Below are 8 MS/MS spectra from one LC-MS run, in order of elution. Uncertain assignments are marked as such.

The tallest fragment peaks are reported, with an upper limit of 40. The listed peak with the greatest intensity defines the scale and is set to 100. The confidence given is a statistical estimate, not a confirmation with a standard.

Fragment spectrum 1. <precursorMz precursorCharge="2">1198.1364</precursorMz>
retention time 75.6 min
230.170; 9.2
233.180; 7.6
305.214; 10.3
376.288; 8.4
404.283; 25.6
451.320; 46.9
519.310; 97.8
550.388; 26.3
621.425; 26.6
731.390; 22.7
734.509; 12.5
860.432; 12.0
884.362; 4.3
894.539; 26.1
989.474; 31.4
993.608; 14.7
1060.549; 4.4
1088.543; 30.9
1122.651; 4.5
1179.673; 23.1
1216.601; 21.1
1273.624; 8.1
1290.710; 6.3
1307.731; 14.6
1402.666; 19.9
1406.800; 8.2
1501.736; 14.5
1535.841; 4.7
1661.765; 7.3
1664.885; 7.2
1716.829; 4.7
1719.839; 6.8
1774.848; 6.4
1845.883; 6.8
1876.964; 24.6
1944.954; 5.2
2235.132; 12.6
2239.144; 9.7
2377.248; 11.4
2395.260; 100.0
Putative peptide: (tmtpro)-VDPDEEVQGEVC(cam)LAVK(tmtpro) (confidence 99%)
Matched intensity: 91%
Measured neutral mass: 2394.258 Da
Order taken from the database: P3-D4
Assigned peaks:
230.170; 9.2 [?]
233.180; 7.6 [?]
305.214; 10.3 [tag ion]
376.288; 8.4 [a(1)]
404.283; 25.6 [b(1)]
451.320; 46.9 [y(1)]
519.310; 97.8 [b(2)]
550.388; 26.3 [y(2)]
621.425; 26.6 [y(3)]
731.390; 22.7 [b(4)]
734.509; 12.5 [y(4)]
860.432; 12.0 [b(5)]
884.362; 4.3 [?]
894.539; 26.1 [y(5)]
989.474; 31.4 [b(6)]
993.608; 14.7 [y(6)]
1060.549; 4.4 [a(7)]
1088.543; 30.9 [b(7)]
1122.651; 4.5 [y(7)]
1179.673; 23.1 [y(8)]
1216.601; 21.1 [b(8)]
1273.624; 8.1 [b(9)]
1290.710; 6.3 [y(9)-NH3]
1307.731; 14.6 [y(9)]
1402.666; 19.9 [b(10)]
1406.800; 8.2 [y(10)]
1501.736; 14.5 [b(11)]
1535.841; 4.7 [y(11)]
1661.765; 7.3 [b(12)]
1664.885; 7.2 [y(12)]
1716.829; 4.7 [?]
1719.839; 6.8 [?]
1774.848; 6.4 [b(13)]
1845.883; 6.8 [b(14)]
1876.964; 24.6 [y(14)]
1944.954; 5.2 [b(15)]
2235.132; 12.6 [?]
2239.144; 9.7 [?]
2377.248; 11.4 [?]
2395.260; 100.0 [p]

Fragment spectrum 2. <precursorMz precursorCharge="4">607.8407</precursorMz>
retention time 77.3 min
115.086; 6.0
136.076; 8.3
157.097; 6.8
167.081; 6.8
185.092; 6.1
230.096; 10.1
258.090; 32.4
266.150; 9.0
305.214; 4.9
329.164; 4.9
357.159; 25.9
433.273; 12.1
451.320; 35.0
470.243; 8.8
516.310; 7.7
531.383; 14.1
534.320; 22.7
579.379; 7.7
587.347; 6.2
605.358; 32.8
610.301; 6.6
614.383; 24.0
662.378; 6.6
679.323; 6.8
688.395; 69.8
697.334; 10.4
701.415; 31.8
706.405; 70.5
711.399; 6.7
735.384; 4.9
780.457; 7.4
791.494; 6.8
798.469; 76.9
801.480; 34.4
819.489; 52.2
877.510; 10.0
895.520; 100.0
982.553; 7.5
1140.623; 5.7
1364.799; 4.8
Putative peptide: (tmtpro)-GATATLPC(cam)VLGTSPPSYK(tmtpro) (confidence 99%)
Matched intensity: 89%
Measured neutral mass: 2427.334 Da
Order taken from the database: G1-A2, P7-L10, G11-T12
Assigned peaks:
115.086; 6.0 [?]
136.076; 8.3 [Y immonium]
157.097; 6.8 [SP-CO internal]
167.081; 6.8 [SP-H2O internal]
185.092; 6.1 [SP internal]
230.096; 10.1 [PC(cam)-CO internal]
258.090; 32.4 [PC(cam) internal]
266.150; 9.0 [?]
305.214; 4.9 [tag ion]
329.164; 4.9 [?]
357.159; 25.9 [PC(cam)V internal]
433.273; 12.1 [b(2)]
451.320; 35.0 [y(1)]
470.243; 8.8 [LPC(cam)V internal]
516.310; 7.7 [b(3)-H2O]
531.383; 14.1 [?]
534.320; 22.7 [b(3)]
579.379; 7.7 [?]
587.347; 6.2 [b(4)-H2O]
605.358; 32.8 [b(4)]
610.301; 6.6 [?]
614.383; 24.0 [y(2)]
662.378; 6.6 [?]
679.323; 6.8 [?]
688.395; 69.8 [b(5)-H2O]
697.334; 10.4 [?]
701.415; 31.8 [y(3)]
706.405; 70.5 [b(5)]
711.399; 6.7 [?]
735.384; 4.9 [?]
780.457; 7.4 [y(4)-H2O]
791.494; 6.8 [a(6)]
798.469; 76.9 [y(4)]
801.480; 34.4 [b(6)-H2O]
819.489; 52.2 [b(6)]
877.510; 10.0 [y(5)-H2O]
895.520; 100.0 [y(5)]
982.553; 7.5 [y(6)]
1140.623; 5.7 [y(8)]
1364.799; 4.8 [?]

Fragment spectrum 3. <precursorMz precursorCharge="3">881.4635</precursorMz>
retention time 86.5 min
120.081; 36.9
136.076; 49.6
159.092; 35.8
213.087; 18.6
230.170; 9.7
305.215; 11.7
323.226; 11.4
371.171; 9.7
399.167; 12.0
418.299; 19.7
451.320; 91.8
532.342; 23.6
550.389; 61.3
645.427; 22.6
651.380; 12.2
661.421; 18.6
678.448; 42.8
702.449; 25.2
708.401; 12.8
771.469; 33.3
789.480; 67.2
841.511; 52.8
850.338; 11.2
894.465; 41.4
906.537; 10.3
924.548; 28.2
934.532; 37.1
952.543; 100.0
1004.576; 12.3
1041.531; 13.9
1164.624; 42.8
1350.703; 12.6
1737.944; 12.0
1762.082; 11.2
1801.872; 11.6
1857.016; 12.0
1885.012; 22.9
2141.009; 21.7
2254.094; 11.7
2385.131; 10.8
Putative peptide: (tmtpro)-LNLGSYPDWSSNYYQVK(tmtpro) (confidence 99%)
Matched intensity: 75%
Measured neutral mass: 2641.369 Da
Order taken from the database: P7-D8, S10-N12
Assigned peaks:
120.081; 36.9 [?]
136.076; 49.6 [Y immonium]
159.092; 35.8 [W immonium]
213.087; 18.6 [PD internal]
230.170; 9.7 [?]
305.215; 11.7 [tag ion]
323.226; 11.4 [?]
371.171; 9.7 [?]
399.167; 12.0 [PDW internal]
418.299; 19.7 [b(1)]
451.320; 91.8 [y(1)]
532.342; 23.6 [b(2)]
550.389; 61.3 [y(2)]
645.427; 22.6 [b(3)]
651.380; 12.2 [?]
661.421; 18.6 [y(3)-NH3]
678.448; 42.8 [y(3)]
702.449; 25.2 [b(4)]
708.401; 12.8 [?]
771.469; 33.3 [b(5)-H2O]
789.480; 67.2 [b(5)]
841.511; 52.8 [y(4)]
850.338; 11.2 [?]
894.465; 41.4 [?]
906.537; 10.3 [?]
924.548; 28.2 [a(6)]
934.532; 37.1 [b(6)-H2O]
952.543; 100.0 [b(6)]
1004.576; 12.3 [y(5)]
1041.531; 13.9 [?]
1164.624; 42.8 [b(8)]
1350.703; 12.6 [b(9)]
1737.944; 12.0 [?]
1762.082; 11.2 [?]
1801.872; 11.6 [b(13)]
1857.016; 12.0 [?]
1885.012; 22.9 [?]
2141.009; 21.7 [?]
2254.094; 11.7 [?]
2385.131; 10.8 [?]

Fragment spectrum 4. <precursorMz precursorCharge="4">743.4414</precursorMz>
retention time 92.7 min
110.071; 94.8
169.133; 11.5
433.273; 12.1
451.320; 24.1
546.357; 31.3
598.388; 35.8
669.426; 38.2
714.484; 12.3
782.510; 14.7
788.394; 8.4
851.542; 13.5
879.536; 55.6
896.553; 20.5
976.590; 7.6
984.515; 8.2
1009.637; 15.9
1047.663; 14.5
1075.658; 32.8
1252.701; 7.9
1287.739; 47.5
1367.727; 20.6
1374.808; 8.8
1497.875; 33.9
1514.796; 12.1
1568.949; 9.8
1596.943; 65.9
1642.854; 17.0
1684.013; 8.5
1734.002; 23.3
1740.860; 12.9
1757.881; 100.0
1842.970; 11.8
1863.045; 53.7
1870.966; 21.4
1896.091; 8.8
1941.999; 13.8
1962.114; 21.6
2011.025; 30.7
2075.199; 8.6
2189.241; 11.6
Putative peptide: (tmtpro)-QIPVHPVPDPLVHEVLNLAFK(tmtpro) (confidence 99%)
Matched intensity: 71%
Measured neutral mass: 2969.736 Da
Order taken from the database: P3-H5, P8-D9, P10-L11
Assigned peaks:
110.071; 94.8 [H immonium]
169.133; 11.5 [?]
433.273; 12.1 [b(1)]
451.320; 24.1 [y(1)]
546.357; 31.3 [b(2)]
598.388; 35.8 [y(2)]
669.426; 38.2 [y(3)]
714.484; 12.3 [?]
782.510; 14.7 [y(4)]
788.394; 8.4 [?]
851.542; 13.5 [a(5)]
879.536; 55.6 [b(5)]
896.553; 20.5 [y(5)]
976.590; 7.6 [b(6)]
984.515; 8.2 [?]
1009.637; 15.9 [y(6)]
1047.663; 14.5 [a(7)]
1075.658; 32.8 [b(7)]
1252.701; 7.9 [?]
1287.739; 47.5 [b(9)]
1367.727; 20.6 [?]
1374.808; 8.8 [y(9)]
1497.875; 33.9 [b(11)]
1514.796; 12.1 [?]
1568.949; 9.8 [y(11)-H2O]
1596.943; 65.9 [b(12)]
1642.854; 17.0 [?]
1684.013; 8.5 [y(12)]
1734.002; 23.3 [b(13)]
1740.860; 12.9 [?]
1757.881; 100.0 [?]
1842.970; 11.8 [?]
1863.045; 53.7 [b(14)]
1870.966; 21.4 [?]
1896.091; 8.8 [y(14)]
1941.999; 13.8 [?]
1962.114; 21.6 [b(15)]
2011.025; 30.7 [?]
2075.199; 8.6 [b(16)]
2189.241; 11.6 [b(17)]

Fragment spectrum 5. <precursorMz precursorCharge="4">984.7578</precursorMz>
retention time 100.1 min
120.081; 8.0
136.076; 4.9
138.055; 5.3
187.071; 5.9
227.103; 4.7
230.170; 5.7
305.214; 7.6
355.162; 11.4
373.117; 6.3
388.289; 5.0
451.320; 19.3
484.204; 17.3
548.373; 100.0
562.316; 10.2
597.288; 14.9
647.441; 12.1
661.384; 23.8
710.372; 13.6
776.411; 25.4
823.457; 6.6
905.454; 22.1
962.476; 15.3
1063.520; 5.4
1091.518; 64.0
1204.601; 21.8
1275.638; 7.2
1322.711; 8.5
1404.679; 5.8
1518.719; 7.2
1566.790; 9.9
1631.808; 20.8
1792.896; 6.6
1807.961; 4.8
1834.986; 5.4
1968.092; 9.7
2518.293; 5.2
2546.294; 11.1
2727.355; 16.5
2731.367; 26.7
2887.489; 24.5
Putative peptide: (tmtpro)-GEAVDEGEIAENLPEQEILIQSVC(cam)ETMVPK(tmtpro) (confidence 90%)
Matched intensity: 72%
Measured neutral mass: 3935.002 Da
Order taken from the database: G1-A3, P14-M27
Assigned peaks:
120.081; 8.0 [?]
136.076; 4.9 [?]
138.055; 5.3 [?]
187.071; 5.9 [EG internal]
227.103; 4.7 [PE internal]
230.170; 5.7 [?]
305.214; 7.6 [tag ion]
355.162; 11.4 [PEQ internal]
373.117; 6.3 [?]
388.289; 5.0 [?]
451.320; 19.3 [y(1)]
484.204; 17.3 [PEQE internal]
548.373; 100.0 [y(2)]
562.316; 10.2 [b(3)]
597.288; 14.9 [PEQEI internal]
647.441; 12.1 [y(3)]
661.384; 23.8 [b(4)]
710.372; 13.6 [PEQEIL internal]
776.411; 25.4 [b(5)]
823.457; 6.6 [?]
905.454; 22.1 [b(6)]
962.476; 15.3 [b(7)]
1063.520; 5.4 [a(8)]
1091.518; 64.0 [b(8)]
1204.601; 21.8 [b(9)]
1275.638; 7.2 [b(10)]
1322.711; 8.5 [?]
1404.679; 5.8 [b(11)]
1518.719; 7.2 [b(12)]
1566.790; 9.9 [?]
1631.808; 20.8 [b(13)]
1792.896; 6.6 [?]
1807.961; 4.8 [?]
1834.986; 5.4 [?]
1968.092; 9.7 [?]
2518.293; 5.2 [?]
2546.294; 11.1 [?]
2727.355; 16.5 [?]
2731.367; 26.7 [?]
2887.489; 24.5 [?]

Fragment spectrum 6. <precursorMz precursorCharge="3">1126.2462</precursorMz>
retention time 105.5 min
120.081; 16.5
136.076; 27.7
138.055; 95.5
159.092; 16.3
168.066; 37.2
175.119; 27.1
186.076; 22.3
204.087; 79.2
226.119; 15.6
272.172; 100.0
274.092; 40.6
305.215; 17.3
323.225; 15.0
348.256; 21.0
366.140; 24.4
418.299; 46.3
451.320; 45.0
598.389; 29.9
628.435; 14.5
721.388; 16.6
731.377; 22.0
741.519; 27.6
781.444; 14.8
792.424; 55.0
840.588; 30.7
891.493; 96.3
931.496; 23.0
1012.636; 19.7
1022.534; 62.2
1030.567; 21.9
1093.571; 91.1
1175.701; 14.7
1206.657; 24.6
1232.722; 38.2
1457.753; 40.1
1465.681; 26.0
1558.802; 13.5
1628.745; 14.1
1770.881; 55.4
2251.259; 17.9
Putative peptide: (tmtpro)-MGVEAVMALLEGTPDTPAC(cam)VVSLSGNQAVR (confidence 90%)
Matched intensity: 40%
Measured neutral mass: 3375.717 Da
Order taken from the database: M1-E4, L10-T13, P14-D15, P17-V20, S22-L23, S24-V29
Assigned peaks:
120.081; 16.5 [?]
136.076; 27.7 [?]
138.055; 95.5 [?]
159.092; 16.3 [?]
168.066; 37.2 [?]
175.119; 27.1 [y(1)]
186.076; 22.3 [?]
204.087; 79.2 [?]
226.119; 15.6 [?]
272.172; 100.0 [?]
274.092; 40.6 [?]
305.215; 17.3 [tag ion]
323.225; 15.0 [?]
348.256; 21.0 [?]
366.140; 24.4 [?]
418.299; 46.3 [?]
451.320; 45.0 [?]
598.389; 29.9 [?]
628.435; 14.5 [?]
721.388; 16.6 [b(4)]
731.377; 22.0 [y(7)]
741.519; 27.6 [?]
781.444; 14.8 [?]
792.424; 55.0 [b(5)]
840.588; 30.7 [?]
891.493; 96.3 [b(6)]
931.496; 23.0 [y(9)]
1012.636; 19.7 [?]
1022.534; 62.2 [b(7)]
1030.567; 21.9 [y(10)]
1093.571; 91.1 [b(8)]
1175.701; 14.7 [?]
1206.657; 24.6 [b(9)]
1232.722; 38.2 [?]
1457.753; 40.1 [y(14)]
1465.681; 26.0 [?]
1558.802; 13.5 [y(15)]
1628.745; 14.1 [?]
1770.881; 55.4 [y(17)]
2251.259; 17.9 [?]

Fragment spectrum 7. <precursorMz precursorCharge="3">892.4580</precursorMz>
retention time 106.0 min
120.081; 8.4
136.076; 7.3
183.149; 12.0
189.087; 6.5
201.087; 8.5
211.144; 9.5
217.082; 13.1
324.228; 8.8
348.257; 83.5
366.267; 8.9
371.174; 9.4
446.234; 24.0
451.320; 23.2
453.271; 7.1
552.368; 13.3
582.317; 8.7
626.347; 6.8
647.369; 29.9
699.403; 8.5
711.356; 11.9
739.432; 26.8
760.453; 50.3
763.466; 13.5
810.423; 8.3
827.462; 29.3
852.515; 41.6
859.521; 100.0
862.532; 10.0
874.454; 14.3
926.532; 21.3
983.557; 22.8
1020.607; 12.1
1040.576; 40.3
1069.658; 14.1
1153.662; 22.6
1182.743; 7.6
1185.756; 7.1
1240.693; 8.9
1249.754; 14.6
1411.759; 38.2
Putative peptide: (tmtpro)-DNLIVPILEEEVQNSVSGESEA (confidence 60%)
Measured neutral mass: 2674.352 Da
Assigned peaks:
120.081; 8.4 [?]
136.076; 7.3 [?]
183.149; 12.0 [?]
189.087; 6.5 [?]
201.087; 8.5 [y(2)-H2O]
211.144; 9.5 [?]
217.082; 13.1 [?]
324.228; 8.8 [PIL internal]
348.257; 83.5 [?]
366.267; 8.9 [?]
371.174; 9.4 [?]
446.234; 24.0 [?]
451.320; 23.2 [?]
453.271; 7.1 [PILE internal]
552.368; 13.3 [?]
582.317; 8.7 [PILEE internal]
626.347; 6.8 [?]
647.369; 29.9 [b(3)]
699.403; 8.5 [?]
711.356; 11.9 [PILEEE internal]
739.432; 26.8 [?]
760.453; 50.3 [b(4)]
763.466; 13.5 [?]
810.423; 8.3 [?]
827.462; 29.3 [?]
852.515; 41.6 [?]
859.521; 100.0 [b(5)]
862.532; 10.0 [?]
874.454; 14.3 [?]
926.532; 21.3 [?]
983.557; 22.8 [?]
1020.607; 12.1 [?]
1040.576; 40.3 [?]
1069.658; 14.1 [b(7)]
1153.662; 22.6 [?]
1182.743; 7.6 [b(8)]
1185.756; 7.1 [?]
1240.693; 8.9 [?]
1249.754; 14.6 [?]
1411.759; 38.2 [?]

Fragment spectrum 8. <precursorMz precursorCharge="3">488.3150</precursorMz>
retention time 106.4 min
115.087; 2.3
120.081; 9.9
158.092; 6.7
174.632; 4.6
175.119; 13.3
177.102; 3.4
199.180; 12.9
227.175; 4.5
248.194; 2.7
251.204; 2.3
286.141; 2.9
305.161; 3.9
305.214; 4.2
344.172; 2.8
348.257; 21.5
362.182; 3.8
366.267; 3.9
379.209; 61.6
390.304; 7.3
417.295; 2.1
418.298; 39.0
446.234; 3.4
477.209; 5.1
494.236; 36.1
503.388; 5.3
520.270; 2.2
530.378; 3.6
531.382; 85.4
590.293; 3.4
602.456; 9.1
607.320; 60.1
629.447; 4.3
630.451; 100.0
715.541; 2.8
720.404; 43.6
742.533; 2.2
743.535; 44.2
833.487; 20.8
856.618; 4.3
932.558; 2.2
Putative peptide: (tmtpro)-LLVLLLDGFR (confidence 99%)
Matched intensity: 91%
Measured neutral mass: 1461.923 Da
Order taken from the database: G8-F9
Assigned peaks:
115.087; 2.3 [?]
120.081; 9.9 [F immonium]
158.092; 6.7 [y(1)-NH3]
174.632; 4.6 [?]
175.119; 13.3 [y(1)]
177.102; 3.4 [?]
199.180; 12.9 [LL-CO internal]
227.175; 4.5 [LL internal]
248.194; 2.7 [?]
251.204; 2.3 [?]
286.141; 2.9 [LDG internal]
305.161; 3.9 [y(2)-NH3]
305.214; 4.2 [tag ion]
344.172; 2.8 [?]
348.257; 21.5 [?]
362.182; 3.8 [y(3)-NH3]
366.267; 3.9 [?]
379.209; 61.6 [y(3)]
390.304; 7.3 [a(1)]
417.295; 2.1 [?]
418.298; 39.0 [b(1)]
446.234; 3.4 [?]
477.209; 5.1 [y(4)-NH3]
494.236; 36.1 [y(4)]
503.388; 5.3 [a(2)]
520.270; 2.2 [?]
530.378; 3.6 [?]
531.382; 85.4 [b(2)]
590.293; 3.4 [y(5)-NH3]
602.456; 9.1 [a(3)]
607.320; 60.1 [y(5)]
629.447; 4.3 [?]
630.451; 100.0 [b(3)]
715.541; 2.8 [a(4)]
720.404; 43.6 [y(6)]
742.533; 2.2 [?]
743.535; 44.2 [b(4)]
833.487; 20.8 [y(7)]
856.618; 4.3 [b(5)]
932.558; 2.2 [y(8)]

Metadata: The sample was sourced from Rattus norvegicus. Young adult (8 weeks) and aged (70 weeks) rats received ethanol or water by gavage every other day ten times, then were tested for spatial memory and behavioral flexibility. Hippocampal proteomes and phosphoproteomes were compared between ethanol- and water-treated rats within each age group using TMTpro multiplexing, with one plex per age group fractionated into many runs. The sample: material: hippocampus; time: aged (70 weeks old at start); tmt mix: ethanol gavage and water gavage rats; fraction: 14. The protease here was trypsin. The mass spectrometer was Q Exactive HF.